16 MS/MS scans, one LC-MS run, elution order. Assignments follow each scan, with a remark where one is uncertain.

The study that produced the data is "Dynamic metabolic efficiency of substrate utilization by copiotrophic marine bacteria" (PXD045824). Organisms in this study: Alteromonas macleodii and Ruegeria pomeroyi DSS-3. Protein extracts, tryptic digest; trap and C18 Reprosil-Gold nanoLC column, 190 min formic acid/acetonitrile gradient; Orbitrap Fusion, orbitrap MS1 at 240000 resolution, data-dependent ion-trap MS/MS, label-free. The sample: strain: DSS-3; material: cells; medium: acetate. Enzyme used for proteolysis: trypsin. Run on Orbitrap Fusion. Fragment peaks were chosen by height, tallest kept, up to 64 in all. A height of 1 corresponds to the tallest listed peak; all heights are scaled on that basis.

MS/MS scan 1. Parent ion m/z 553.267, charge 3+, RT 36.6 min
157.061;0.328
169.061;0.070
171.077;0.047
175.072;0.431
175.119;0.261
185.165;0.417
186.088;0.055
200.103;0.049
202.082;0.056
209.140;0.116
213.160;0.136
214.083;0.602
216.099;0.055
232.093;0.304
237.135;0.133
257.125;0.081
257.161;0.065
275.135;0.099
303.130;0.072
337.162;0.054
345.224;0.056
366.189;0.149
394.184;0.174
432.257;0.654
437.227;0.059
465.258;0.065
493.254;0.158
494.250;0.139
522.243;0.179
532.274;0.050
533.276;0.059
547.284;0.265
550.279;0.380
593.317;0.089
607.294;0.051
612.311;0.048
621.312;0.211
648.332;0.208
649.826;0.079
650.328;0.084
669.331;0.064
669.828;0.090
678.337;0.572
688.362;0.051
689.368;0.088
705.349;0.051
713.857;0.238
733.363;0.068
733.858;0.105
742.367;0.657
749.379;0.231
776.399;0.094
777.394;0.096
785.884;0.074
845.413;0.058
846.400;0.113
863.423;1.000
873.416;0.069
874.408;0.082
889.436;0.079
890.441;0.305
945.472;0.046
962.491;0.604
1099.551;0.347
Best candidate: unknown
Precursor neutral mass: 1656.779 Da

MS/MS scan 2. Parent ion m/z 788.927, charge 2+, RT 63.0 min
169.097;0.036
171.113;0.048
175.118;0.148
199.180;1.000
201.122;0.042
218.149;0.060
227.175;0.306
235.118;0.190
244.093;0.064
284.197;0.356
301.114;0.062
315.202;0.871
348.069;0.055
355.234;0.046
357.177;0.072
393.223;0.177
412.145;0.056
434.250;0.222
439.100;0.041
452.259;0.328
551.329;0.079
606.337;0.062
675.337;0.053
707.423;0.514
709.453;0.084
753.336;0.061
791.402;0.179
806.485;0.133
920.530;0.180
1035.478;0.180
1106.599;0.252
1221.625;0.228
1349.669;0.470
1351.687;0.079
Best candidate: no peptide assigned
Precursor neutral mass: 1575.839 Da
Some peaks fit a peptide that may have been co-isolated: LIGADGENVGVVHPAK [z=2] - 218.149 -> y2, 227.175 -> b2, 284.197 -> b3, 315.202 -> y3, 355.234 -> b4, 452.259 -> y4, 551.329 -> y5, 707.423 -> y7, 806.485 -> y8, 920.530 -> y9, 1106.599 -> y11, 1221.625 -> y12

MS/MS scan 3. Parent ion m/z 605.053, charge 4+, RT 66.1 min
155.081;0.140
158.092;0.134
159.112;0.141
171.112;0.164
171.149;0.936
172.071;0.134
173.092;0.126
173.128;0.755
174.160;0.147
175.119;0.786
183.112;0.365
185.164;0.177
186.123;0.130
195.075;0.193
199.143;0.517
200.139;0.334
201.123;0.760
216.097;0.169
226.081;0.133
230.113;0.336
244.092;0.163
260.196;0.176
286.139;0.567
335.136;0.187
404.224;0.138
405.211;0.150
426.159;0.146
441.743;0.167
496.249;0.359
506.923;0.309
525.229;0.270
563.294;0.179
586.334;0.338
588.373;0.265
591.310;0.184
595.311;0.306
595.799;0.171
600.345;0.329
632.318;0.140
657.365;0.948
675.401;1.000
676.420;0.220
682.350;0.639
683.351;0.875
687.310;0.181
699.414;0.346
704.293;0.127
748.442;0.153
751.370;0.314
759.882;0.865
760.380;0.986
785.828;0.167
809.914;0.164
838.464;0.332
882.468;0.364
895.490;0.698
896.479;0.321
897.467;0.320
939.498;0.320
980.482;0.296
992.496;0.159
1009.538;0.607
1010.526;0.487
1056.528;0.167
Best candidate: TQGDLGDIVPGTHASAPEHHHLK (toss-up, 40%); else something unlisted (toss-up, 60%)
Precursor neutral mass: 2416.183 Da
Fragment ions: 230.113 -> b2, 260.196 -> y2, 506.923 -> y14+++, 632.318 -> y11++, 751.370 -> y14-NH3++, 759.882 -> y14++, 760.380 -> y14++ isotope, 897.467 -> y7

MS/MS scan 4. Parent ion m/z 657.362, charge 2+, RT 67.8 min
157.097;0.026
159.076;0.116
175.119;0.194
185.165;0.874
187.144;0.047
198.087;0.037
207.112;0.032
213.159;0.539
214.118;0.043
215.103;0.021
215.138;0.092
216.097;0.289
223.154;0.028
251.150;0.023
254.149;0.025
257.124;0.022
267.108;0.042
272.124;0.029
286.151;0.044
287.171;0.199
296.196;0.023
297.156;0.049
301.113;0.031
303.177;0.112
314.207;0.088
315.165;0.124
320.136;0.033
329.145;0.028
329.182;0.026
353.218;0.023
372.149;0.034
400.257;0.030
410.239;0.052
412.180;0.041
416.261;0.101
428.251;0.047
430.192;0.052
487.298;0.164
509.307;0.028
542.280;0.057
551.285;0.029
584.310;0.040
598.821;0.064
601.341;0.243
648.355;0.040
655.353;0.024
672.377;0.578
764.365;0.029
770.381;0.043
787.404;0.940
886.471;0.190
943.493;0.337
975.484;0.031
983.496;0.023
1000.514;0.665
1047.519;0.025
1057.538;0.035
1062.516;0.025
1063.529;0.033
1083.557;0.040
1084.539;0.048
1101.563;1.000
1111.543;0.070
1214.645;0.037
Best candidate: VLTGGVDANALQR (very likely, 90%)
Formula: C55H96N18O19; Intensity explained: 91%; Precursor neutral mass: 1312.709 Da; Order not shown by the fragments: none
Fragment ions: 157.097 -> GV internal, 159.076 -> TG internal, 175.119 -> y1, 185.165 -> a2, 187.144 -> LT-CO internal, 198.087 -> TGG-H2O internal, 213.159 -> b2, 214.118 -> GGV internal, 215.103 -> VD internal, 215.138 -> LT internal, 216.097 -> TGG internal, 257.124 -> ANA internal, 272.124 -> GVD internal, 286.151 -> y2-NH3, 296.196 -> b3-H2O, 301.113 -> DAN internal, 303.177 -> y2, 314.207 -> b3, 315.165 -> TGGV internal, 329.145 -> GGVD internal, 329.182 -> LTGG internal, 353.218 -> b4-H2O, 372.149 -> DANA internal, 400.257 -> a5, 410.239 -> b5-H2O, 416.261 -> y3, 428.251 -> b5, 487.298 -> y4, 509.307 -> b6-H2O, 542.280 -> y11-H2O++, 551.285 -> y11++, 584.310 -> y5-NH3, 598.821 -> y12-H2O++, 601.341 -> y5, 648.355 -> p-H2O++, 655.353 -> y6-NH3, 672.377 -> y6, 770.381 -> y7-NH3, 787.404 -> y7, 886.471 -> y8, 943.493 -> y9, 983.496 -> y10-NH3, 1000.514 -> y10, 1083.557 -> y11-H2O, 1084.539 -> y11-NH3, 1101.563 -> y11, 1214.645 -> y12

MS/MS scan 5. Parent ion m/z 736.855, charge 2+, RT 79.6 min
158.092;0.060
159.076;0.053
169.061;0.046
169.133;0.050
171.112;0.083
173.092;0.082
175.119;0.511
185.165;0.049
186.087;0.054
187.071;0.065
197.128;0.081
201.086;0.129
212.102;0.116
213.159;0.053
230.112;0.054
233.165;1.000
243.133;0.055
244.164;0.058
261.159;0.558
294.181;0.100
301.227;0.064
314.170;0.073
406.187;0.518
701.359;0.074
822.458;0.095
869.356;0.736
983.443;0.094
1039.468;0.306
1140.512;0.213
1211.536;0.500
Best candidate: unassigned
Precursor neutral mass: 1471.695 Da

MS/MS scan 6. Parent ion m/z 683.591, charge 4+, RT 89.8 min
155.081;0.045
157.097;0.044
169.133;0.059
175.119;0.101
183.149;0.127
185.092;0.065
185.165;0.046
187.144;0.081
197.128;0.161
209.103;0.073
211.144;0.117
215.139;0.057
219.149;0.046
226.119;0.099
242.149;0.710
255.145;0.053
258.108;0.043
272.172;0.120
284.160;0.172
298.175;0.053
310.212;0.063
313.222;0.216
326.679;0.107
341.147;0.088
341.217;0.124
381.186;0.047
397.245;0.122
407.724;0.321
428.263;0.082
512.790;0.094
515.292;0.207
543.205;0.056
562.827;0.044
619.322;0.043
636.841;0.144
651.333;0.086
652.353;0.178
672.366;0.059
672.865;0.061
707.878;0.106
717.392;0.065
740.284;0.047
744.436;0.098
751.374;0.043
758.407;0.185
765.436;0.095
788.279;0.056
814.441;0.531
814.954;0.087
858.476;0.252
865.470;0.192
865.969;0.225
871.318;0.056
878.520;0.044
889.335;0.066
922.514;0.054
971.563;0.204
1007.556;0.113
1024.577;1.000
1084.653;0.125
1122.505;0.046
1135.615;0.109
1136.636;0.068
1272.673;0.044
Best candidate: MPQDSDNTLTLTAAHQELIHSGVPR (very likely, 90%); else M(ox)PQDGENTLTLTAAHQELIHSGVPR (long shot, 10%)
Formula: C115H187N35O40S; Intensity explained: 32%; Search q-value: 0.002; Precursor neutral mass: 2730.335 Da; Order not shown by the fragments: M1-N7, G22-V23
Fragment ions for the leading candidate: 175.119 -> y1, 255.145 -> y2-NH3, 272.172 -> y2, 326.679 -> y6++, 341.147 -> PQD internal, 381.186 -> TAAH internal, 428.263 -> y4, 515.292 -> y5, 543.205 -> PQDSD internal, 636.841 -> y11++, 652.353 -> y6, 672.366 -> y12++, 672.865 -> y12++ isotope, 707.878 -> y13++, 758.407 -> y14++, 765.436 -> y7, 788.279 -> b7, 814.954 -> y15++, 865.470 -> y16++, 865.969 -> y16++ isotope, 871.318 -> b8-H2O, 878.520 -> y8, 889.335 -> b8, 1007.556 -> y9, 1135.615 -> y10, 1272.673 -> y11

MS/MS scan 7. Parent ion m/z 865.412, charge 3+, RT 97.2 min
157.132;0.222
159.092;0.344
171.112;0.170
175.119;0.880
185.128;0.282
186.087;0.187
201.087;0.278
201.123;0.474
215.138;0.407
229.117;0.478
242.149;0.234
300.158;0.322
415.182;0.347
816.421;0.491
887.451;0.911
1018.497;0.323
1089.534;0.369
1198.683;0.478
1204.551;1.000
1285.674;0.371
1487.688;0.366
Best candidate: not identified
Precursor neutral mass: 2593.214 Da
Some peaks fit a peptide that may have been co-isolated: DLADIDAMAPSVTEGAR [z=2] - 175.119 -> y1, 229.117 -> b2, 300.158 -> b3, 415.182 -> b4, 816.421 -> y8, 1018.497 -> y10, 1089.534 -> y11

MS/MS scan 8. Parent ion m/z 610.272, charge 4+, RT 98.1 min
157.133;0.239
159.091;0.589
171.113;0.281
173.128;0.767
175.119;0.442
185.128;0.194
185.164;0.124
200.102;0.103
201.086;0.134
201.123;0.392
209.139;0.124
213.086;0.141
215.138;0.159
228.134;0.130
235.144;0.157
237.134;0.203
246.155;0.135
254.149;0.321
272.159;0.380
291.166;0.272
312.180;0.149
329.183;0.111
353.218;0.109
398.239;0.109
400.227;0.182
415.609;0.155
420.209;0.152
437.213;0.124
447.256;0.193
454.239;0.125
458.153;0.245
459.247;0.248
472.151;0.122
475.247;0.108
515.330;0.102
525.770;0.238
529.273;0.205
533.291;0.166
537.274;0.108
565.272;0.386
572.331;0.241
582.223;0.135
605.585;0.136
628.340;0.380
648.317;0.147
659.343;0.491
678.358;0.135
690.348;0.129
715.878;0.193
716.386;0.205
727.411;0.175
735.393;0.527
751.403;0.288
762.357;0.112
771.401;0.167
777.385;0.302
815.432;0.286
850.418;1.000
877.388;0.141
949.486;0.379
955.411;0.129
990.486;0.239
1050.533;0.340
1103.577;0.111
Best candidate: no reliable match
Precursor neutral mass: 2437.059 Da

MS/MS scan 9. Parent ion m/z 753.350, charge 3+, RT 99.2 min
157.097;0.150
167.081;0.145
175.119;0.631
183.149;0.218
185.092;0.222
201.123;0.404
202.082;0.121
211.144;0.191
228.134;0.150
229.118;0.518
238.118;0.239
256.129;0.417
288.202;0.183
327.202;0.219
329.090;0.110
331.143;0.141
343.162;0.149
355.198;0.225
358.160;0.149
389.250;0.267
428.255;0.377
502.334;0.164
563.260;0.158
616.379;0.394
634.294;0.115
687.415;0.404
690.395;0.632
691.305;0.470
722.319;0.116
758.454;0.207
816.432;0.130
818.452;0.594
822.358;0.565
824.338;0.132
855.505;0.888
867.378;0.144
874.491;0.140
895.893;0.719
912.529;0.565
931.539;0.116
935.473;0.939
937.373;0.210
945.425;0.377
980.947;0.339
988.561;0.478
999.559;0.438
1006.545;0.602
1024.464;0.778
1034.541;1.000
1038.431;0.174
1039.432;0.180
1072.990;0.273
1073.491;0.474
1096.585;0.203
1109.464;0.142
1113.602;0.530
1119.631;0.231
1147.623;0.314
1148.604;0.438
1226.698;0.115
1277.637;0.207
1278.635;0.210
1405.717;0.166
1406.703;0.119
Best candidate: unassigned
Precursor neutral mass: 2257.028 Da
Some peaks fit a peptide that may have been co-isolated: RPVFYTGGGVINSGPAASQLLR [z=3] - 175.119 -> y1, 288.202 -> y2, 616.379 -> y5, 687.415 -> y6, 758.454 -> y7, 855.505 -> y8, 912.529 -> y9, 935.473 -> b9, 999.559 -> y10, 1034.541 -> b10, 1113.602 -> y11, 1147.623 -> b11, 1405.717 -> b14

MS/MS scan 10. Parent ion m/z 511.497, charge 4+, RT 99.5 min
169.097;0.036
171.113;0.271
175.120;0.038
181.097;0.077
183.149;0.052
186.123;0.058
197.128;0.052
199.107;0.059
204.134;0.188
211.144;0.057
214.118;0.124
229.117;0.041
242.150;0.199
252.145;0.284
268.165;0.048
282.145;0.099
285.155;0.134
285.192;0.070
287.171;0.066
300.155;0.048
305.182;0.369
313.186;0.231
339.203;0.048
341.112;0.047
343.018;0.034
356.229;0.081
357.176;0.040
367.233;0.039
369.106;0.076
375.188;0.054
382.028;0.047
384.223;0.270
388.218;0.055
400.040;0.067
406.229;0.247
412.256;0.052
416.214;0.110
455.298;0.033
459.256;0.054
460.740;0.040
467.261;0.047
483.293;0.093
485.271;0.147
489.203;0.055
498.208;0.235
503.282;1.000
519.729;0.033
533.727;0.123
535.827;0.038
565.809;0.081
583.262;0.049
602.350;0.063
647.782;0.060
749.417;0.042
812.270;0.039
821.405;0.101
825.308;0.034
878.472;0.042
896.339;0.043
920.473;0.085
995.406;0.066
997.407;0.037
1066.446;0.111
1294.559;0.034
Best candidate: no reliable match
Precursor neutral mass: 2041.959 Da

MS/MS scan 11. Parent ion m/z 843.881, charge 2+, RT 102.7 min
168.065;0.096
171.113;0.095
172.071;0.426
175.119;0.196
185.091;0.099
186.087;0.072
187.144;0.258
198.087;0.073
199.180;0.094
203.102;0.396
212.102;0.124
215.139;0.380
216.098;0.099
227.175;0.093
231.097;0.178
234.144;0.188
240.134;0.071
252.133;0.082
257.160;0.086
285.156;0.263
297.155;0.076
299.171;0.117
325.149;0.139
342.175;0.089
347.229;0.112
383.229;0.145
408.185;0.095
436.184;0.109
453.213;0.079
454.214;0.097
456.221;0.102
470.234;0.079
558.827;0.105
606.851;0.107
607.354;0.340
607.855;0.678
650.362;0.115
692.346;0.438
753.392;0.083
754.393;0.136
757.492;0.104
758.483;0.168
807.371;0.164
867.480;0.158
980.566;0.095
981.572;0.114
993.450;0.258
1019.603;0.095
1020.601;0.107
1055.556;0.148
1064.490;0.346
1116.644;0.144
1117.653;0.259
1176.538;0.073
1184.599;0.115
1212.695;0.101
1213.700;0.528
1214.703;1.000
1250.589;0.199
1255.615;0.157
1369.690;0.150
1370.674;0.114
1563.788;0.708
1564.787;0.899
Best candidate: no reliable match
Precursor neutral mass: 1685.747 Da

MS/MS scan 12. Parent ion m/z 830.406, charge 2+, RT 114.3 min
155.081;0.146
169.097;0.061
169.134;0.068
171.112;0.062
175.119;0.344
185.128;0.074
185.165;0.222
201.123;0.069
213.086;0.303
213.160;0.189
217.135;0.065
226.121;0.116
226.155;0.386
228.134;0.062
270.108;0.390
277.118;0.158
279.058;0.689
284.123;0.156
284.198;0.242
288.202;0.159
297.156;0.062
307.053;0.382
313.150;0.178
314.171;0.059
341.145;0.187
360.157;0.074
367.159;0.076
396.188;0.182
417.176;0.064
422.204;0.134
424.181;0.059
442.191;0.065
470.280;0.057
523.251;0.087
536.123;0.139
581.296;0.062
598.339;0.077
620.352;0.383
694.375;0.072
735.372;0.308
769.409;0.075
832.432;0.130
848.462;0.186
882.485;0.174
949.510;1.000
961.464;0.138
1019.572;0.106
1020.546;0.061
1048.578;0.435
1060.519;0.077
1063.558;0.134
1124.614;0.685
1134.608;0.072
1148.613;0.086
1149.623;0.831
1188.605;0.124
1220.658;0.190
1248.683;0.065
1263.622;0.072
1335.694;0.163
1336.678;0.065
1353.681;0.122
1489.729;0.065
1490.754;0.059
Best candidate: no peptide assigned
Precursor neutral mass: 1658.797 Da
Some peaks fit a peptide that may have been co-isolated: GIGPDATVTLDFALNR [z=2] - 171.112 -> b2, 175.119 -> y1, 228.134 -> b3, 620.352 -> y5, 848.462 -> y7, 949.510 -> y8, 1048.578 -> y9, 1149.623 -> y10, 1220.658 -> y11, 1335.694 -> y12

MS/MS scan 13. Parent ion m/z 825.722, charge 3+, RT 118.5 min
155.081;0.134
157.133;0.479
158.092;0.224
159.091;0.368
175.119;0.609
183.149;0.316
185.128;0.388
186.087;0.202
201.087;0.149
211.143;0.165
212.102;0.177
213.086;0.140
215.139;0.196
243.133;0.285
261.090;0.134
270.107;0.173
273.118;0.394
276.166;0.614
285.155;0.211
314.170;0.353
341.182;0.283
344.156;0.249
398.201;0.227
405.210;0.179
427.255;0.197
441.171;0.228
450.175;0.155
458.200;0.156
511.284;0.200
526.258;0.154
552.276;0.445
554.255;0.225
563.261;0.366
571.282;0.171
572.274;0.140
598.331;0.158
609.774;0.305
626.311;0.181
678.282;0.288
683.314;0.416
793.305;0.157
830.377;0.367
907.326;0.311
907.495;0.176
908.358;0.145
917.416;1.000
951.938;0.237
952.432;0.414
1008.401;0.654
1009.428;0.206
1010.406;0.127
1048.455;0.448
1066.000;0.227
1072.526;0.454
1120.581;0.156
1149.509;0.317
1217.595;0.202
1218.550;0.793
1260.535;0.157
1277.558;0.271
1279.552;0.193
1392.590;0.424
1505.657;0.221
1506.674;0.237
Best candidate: no confident match
Precursor neutral mass: 2474.144 Da
Some peaks fit a peptide that may have been co-isolated: ASNANLGPDKLDQTMSFMFETR [z=3] - 175.119 -> y1, 273.118 -> b3, 276.166 -> y2, 344.156 -> b4, 405.210 -> y3, 458.200 -> b5, 552.276 -> y4, 571.282 -> b6, 683.314 -> y5, 917.416 -> y7, 1048.455 -> y8, 1149.509 -> y9, 1277.558 -> y10, 1392.590 -> y11

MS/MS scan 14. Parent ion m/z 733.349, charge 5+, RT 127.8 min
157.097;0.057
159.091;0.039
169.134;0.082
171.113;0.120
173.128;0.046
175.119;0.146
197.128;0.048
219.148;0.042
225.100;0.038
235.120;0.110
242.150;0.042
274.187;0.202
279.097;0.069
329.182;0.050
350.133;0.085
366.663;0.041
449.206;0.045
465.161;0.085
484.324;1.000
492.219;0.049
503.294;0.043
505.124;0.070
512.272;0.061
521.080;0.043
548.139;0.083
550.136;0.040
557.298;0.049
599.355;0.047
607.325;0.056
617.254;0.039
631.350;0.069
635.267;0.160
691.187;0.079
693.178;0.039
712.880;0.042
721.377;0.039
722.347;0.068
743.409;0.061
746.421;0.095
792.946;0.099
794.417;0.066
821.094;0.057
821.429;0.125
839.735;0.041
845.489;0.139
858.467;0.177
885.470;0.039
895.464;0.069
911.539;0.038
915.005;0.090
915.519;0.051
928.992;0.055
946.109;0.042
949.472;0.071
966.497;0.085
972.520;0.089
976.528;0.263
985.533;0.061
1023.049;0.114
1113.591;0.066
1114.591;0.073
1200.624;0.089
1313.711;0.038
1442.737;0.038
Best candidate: no confident match
Precursor neutral mass: 3661.709 Da

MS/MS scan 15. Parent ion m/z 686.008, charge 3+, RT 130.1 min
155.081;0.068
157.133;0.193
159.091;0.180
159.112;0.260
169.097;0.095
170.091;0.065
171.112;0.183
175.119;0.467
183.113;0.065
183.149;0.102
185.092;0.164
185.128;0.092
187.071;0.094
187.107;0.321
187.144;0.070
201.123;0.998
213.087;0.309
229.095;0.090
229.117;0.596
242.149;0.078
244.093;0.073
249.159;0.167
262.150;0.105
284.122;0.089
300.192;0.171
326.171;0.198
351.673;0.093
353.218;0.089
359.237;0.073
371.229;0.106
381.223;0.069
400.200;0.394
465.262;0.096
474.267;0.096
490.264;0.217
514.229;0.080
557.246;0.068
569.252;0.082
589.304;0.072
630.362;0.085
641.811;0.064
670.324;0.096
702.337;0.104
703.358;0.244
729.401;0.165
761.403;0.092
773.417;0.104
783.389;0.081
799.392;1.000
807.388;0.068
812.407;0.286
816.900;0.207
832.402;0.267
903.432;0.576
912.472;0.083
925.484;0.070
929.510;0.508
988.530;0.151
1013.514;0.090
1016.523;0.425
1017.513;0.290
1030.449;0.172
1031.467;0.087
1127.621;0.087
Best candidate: not identified
Precursor neutral mass: 2055.002 Da

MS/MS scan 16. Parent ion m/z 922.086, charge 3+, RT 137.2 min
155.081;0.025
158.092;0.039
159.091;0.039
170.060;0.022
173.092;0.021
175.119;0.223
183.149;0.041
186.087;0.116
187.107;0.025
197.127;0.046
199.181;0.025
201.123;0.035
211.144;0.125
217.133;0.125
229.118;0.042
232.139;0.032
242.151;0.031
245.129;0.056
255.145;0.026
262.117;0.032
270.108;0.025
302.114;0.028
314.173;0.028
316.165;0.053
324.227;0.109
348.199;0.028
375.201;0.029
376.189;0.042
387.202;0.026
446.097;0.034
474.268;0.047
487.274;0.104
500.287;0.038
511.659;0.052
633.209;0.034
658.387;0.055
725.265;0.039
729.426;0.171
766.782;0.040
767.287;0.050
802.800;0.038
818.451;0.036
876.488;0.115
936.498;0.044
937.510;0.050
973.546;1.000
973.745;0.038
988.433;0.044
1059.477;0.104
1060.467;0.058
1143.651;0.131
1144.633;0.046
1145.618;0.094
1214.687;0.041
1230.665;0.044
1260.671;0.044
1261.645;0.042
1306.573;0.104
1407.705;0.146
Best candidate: unknown
Precursor neutral mass: 2763.236 Da